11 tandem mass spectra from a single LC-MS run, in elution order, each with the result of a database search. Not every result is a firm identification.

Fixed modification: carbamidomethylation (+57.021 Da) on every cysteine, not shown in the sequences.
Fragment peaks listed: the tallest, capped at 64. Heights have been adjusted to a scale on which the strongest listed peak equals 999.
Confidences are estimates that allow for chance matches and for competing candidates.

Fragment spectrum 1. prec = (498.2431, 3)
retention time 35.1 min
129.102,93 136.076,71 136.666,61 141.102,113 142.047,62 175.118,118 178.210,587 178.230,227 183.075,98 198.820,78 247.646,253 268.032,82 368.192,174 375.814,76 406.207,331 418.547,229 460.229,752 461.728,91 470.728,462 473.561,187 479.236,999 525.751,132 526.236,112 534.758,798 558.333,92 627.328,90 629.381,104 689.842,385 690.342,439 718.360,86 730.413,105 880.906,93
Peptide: (-17.03)-QAK(+114.04)QESTEYRR (99%)
Monoisotopic mass: 1491.7066 Da
Share of listed intensity explained: 31%
Backbone bonds with an ion: 6 of 10
Fragment matches: 136.076 Imm-Y; 175.118 y1; 183.075 b2; 247.646 y3++; 406.207 y6++; 461.728 y7-H2O++; 470.728 y7++; 525.751 y8-H2O++; 534.758 y8++

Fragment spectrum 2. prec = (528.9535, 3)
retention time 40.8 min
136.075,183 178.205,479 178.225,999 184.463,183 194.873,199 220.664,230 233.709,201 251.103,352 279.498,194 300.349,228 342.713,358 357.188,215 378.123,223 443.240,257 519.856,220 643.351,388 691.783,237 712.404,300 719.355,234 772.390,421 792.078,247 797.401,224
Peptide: RAEK(+114.04)LTELSGNPR (90%)
Monoisotopic mass: 1583.8380 Da
Share of listed intensity explained: 24%
Backbone bonds with an ion: 5 of 12
Fragment matches: 357.188 b3; 443.240 y4; 643.351 y6; 712.404 b5; 772.390 y7

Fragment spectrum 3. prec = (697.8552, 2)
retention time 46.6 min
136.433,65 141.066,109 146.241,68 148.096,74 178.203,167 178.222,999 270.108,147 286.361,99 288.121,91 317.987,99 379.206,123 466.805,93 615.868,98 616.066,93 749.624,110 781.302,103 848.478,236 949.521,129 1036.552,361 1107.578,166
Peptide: GTEASTK(+114.04)NIFGR (90%)
Monoisotopic mass: 1393.6950 Da
Share of listed intensity explained: 40%
Backbone bonds with an ion: 5 of 11
Fragment matches: 141.066 b2-H2O; 270.108 b3-H2O; 288.121 b3; 379.206 y3; 848.478 y6; 949.521 y7; 1036.552 y8; 1107.578 y9

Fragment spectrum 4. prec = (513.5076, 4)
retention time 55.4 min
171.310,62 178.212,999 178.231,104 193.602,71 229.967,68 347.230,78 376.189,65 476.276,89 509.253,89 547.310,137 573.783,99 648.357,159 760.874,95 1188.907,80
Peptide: FGGK(+114.04)ELRDEEQTAESIK (90%)
Monoisotopic mass: 2049.9967 Da
Share of listed intensity explained: 26%
Backbone bonds with an ion: 5 of 16
Fragment matches: 347.230 y3; 476.276 y4; 547.310 y5; 573.783 b9++; 648.357 y6

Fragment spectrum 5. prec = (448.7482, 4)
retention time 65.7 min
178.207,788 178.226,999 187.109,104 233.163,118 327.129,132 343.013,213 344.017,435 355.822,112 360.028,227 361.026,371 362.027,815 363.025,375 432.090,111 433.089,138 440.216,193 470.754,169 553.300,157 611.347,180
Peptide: DPNLLLSVSK(+114.04)DHALR (90%)
Monoisotopic mass: 1790.9639 Da
Share of listed intensity explained: 15%
Backbone bonds with an ion: 4 of 14
Fragment matches: 327.129 b3; 440.216 b4; 470.754 y7++; 553.300 b5; 611.347 y10-H2O++

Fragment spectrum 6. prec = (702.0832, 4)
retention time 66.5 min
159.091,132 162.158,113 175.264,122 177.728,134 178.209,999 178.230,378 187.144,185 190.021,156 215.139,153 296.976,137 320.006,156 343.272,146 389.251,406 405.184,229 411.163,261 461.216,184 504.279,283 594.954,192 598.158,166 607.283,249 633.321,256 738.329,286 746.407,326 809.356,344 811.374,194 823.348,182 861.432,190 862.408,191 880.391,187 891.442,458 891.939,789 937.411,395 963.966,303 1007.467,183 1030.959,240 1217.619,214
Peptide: TDGHPVMAAGSPCGHIGLWDLEDK(+114.04)K (98%)
Monoisotopic mass: 2804.3010 Da
Share of listed intensity explained: 55%
Backbone bonds with an ion: 14 of 24
Fragment matches: 159.091 Imm-W; 389.251 y2; 405.184 b8++; 411.163 b4; 504.279 y3; 607.283 b6; 633.321 y4; 738.329 b7; 746.407 y5; 809.356 b8; 823.348 b17++; 861.432 y6; 880.391 b9; 891.442 y14++; 891.939 y14++ iso1; 937.411 b10; 1217.619 y9

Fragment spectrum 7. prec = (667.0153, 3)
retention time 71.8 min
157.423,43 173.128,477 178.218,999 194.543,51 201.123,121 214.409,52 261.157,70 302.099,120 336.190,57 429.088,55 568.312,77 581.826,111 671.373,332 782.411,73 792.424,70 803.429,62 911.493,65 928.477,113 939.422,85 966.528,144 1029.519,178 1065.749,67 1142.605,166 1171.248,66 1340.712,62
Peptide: SLDDALK(+114.04)LTEQPELANK (90%)
Monoisotopic mass: 1998.0269 Da
Share of listed intensity explained: 46%
Backbone bonds with an ion: 6 of 16
Fragment matches: 173.128 a2; 201.123 b2; 261.157 y2; 302.099 DDA internal; 336.190 y6++; 671.373 y6; 782.411 y7-NH3; 928.477 y8; 1029.519 y9; 1142.605 y10

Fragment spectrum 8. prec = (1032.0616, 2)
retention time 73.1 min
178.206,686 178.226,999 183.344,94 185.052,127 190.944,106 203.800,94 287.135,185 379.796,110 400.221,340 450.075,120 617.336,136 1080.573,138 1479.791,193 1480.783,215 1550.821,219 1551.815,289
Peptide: SAQLIASAK(+114.04)YSVINEINK (85%); else SAQLIASAKYSVINEINK(+114.04) (5%)
These differ only in where the modification sits.
Monoisotopic mass: 2062.1059 Da
Share of listed intensity explained: 39%
Backbone bonds with an ion: 5 of 17
Fragment matches, assuming the first: 287.135 b3; 400.221 b4; 617.336 y5; 1479.791 y12; 1480.783 y12 iso1; 1550.821 y13; 1551.815 y13 iso1

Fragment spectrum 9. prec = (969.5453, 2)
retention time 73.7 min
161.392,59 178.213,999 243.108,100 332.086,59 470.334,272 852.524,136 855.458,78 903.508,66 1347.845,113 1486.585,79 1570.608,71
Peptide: NQLSSQK(+114.04)SVPWVPILK (60%)
Fragment matches: 243.108 b2; 470.334 y4; 852.524 y7; 903.508 y15-H2O++

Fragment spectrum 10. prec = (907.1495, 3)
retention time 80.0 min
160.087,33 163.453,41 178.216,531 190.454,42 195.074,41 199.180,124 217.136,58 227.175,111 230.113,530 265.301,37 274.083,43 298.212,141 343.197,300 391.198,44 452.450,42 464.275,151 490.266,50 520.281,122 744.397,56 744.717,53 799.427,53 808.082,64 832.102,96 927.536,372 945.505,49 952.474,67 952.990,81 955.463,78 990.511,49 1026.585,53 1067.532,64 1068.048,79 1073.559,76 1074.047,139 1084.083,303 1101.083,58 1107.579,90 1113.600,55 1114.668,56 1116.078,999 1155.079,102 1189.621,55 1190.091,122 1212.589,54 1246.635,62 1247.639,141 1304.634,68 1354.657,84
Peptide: LLALYNQGHIKPHIDSVWPFEK(+114.04) (30%); else LLALYNQGHIK(+114.04)PHIDSVWPFEK (25%)
These differ only in where the modification sits.
Fragment matches, assuming the first: 199.180 a2; 227.175 b2; 298.212 b3; 799.427 b7-NH3; 808.082 y19+++; 1073.559 y17++; 1155.079 y18++; 1354.657 y10-NH3

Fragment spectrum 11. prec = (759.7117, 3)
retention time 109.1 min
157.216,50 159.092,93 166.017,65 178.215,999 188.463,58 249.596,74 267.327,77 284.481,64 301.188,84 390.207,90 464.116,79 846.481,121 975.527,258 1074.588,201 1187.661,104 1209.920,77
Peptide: GTGLDEAMEWLVETLK(+114.04)SRQ (90%)
Monoisotopic mass: 2276.1107 Da
Share of listed intensity explained: 35%
Backbone bonds with an ion: 5 of 18
Fragment matches: 159.092 Imm-W; 390.207 y3; 846.481 y6; 975.527 y7; 1074.588 y8; 1187.661 y9

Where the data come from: Organism: Homo sapiens. The sample: strain: HEK293T; material: cells; genotype: mysterin RZ finger mutant (H4509A) overexpression; extract: K-ε-GG ubiquitin remnant peptide enrichment. Cleavage enzyme: trypsin. MS2 spectra: HCD, acquired on Orbitrap Fusion Lumos.